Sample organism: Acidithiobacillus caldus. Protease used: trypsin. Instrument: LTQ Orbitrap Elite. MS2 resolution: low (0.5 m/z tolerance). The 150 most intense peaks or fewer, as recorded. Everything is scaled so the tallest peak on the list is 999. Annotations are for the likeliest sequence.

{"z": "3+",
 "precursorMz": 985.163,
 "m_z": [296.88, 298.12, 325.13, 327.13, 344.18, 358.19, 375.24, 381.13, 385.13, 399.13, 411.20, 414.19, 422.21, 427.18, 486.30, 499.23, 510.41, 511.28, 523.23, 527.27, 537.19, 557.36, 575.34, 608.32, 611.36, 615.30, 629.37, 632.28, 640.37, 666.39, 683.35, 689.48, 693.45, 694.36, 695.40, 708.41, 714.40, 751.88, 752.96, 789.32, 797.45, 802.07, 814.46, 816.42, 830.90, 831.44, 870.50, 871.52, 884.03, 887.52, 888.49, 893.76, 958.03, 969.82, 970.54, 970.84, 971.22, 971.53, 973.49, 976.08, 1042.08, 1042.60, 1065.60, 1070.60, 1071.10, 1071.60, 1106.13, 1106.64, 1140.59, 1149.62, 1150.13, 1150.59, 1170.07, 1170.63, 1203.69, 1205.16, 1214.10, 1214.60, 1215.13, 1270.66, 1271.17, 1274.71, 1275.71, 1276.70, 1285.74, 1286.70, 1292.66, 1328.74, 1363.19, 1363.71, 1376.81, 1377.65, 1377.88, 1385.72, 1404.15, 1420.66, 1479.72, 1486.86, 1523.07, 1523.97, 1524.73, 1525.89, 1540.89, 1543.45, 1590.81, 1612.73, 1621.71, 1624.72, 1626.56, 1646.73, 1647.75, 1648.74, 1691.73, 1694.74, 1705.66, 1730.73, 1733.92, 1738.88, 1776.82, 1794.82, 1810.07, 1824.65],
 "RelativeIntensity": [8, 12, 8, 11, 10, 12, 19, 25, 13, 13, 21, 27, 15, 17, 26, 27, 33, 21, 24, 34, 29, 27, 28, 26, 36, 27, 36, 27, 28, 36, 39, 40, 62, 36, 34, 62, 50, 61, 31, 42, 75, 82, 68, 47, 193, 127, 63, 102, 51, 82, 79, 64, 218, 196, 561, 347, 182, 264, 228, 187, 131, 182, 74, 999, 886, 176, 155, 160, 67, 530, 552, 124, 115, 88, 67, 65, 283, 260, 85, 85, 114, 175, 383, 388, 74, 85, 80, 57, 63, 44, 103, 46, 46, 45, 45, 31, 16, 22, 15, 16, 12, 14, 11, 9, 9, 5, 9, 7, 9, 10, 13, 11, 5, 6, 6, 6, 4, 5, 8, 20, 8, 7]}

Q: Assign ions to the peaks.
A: 414.19 -> b_4, 527.27 -> b_5, 557.36 -> y_4-18, 575.34 -> y_4, 751.88 -> y_13^2+, 797.45 -> b_8-17, 814.46 -> b_8, 830.90 -> y_15^2+, 870.50 -> y_7-18, 871.52 -> b_9 or y_7-17, 887.52 -> y_16^2+, 970.54 -> b_10, 976.08 -> b_20^2+, 1042.08 -> y_19^2+, 1070.60 -> y_20^2+, 1106.13 -> y_21^2+, 1149.62 -> y_22^2+, 1203.69 -> y_10, 1214.10 -> y_23^2+, 1270.66 -> y_24^2+, 1275.71 -> b_13-18, 1276.70 -> b_13-17, 1420.66 -> y_27^2+

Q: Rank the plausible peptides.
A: LANDLESAGVPIIGTSPDSIDLAEDRER (confident)

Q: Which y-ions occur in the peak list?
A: y4, y10, y13, y15, y16, y19, y20, y21, y22, y23, y24 and y27.